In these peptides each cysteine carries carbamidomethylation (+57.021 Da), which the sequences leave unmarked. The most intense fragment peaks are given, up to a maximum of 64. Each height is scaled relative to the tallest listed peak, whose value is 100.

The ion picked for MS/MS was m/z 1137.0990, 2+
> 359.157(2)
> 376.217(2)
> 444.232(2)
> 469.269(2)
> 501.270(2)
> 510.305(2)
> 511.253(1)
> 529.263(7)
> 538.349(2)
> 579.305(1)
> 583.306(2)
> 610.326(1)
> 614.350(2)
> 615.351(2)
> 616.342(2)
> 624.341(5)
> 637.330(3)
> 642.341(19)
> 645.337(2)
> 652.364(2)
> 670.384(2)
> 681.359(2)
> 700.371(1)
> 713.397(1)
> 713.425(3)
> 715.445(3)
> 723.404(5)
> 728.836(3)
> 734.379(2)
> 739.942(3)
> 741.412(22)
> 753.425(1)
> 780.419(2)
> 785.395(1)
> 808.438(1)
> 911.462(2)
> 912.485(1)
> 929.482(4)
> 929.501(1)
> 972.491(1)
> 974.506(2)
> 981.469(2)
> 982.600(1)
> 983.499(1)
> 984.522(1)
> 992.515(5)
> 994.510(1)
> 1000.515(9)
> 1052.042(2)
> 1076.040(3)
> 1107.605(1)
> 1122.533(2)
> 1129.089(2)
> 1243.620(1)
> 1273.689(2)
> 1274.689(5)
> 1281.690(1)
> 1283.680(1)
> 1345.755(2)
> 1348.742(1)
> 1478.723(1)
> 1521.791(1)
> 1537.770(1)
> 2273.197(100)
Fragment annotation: 376.217 (y4+); 637.330 (y6+); 992.515 (y10+); 1273.689 (y13+); 1052.042 (y22++); 529.263 (b6+); 642.341 (b7+); 741.412 (b8+); 929.482 (b10+); 1000.515 (b11+); 1281.690 (b14+); 974.506 (y10-H2O+); 511.253 (b6-H2O+); 624.341 (b7-H2O+); 723.404 (b8-H2O+); 780.419 (b9-H2O+); 911.462 (b10-H2O+); 501.270 (a6+); 614.350 (a7+); 2273.197 (prec+); 359.157 (int. GETA)
Call: GLGETALVGMAPAIANAVFNATGK (confidence 90%)
Modifications: none
Chemical formula: C100H165N27O31S
Precursor error: -2.2 ppm
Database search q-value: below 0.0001
Order taken from the database: G1-L2, G3-A6, G9-M10, P12-I14, A15-V18, F19-N20, A21-K24

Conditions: Sample source (organism): Flavobacterium johnsoniae. The sample: medium: CYE medium. Cleavage enzyme: trypsin. Instrument for these spectra: timsTOF Pro.